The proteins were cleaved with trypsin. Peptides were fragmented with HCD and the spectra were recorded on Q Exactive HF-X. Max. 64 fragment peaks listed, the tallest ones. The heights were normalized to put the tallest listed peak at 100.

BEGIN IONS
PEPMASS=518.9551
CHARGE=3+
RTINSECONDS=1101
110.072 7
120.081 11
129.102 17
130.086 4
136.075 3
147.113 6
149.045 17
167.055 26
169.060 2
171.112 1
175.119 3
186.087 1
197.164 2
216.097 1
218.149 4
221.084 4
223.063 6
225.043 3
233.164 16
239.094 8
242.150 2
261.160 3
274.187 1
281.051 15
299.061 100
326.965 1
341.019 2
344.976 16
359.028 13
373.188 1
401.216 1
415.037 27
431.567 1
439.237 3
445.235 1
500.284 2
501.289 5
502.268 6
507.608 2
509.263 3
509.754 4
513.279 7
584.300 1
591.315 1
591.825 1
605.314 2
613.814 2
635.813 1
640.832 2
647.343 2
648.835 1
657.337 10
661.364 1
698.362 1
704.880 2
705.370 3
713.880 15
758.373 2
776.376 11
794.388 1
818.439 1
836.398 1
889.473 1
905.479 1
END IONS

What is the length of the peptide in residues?
13 residues long.

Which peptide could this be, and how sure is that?
KLSRPFQNQTHAK, 0.99

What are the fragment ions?
y1 +K 147.113 | y2 +A 218.149 | y6 698.362 | y11²⁺ 657.337 | y12²⁺ +L 713.880 | b12²⁺ 704.880 | y1-H2O 129.102 | y1-NH3 130.086 | y10-NH3²⁺ 605.314 | y12-NH3²⁺ 705.370 | b10-H2O²⁺ 591.825 | p-NH3³⁺ 513.279 | imm H 110.072 | imm F 120.081

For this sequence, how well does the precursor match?
A theoretical m/z of 518.9548 puts the error at +0.5 ppm.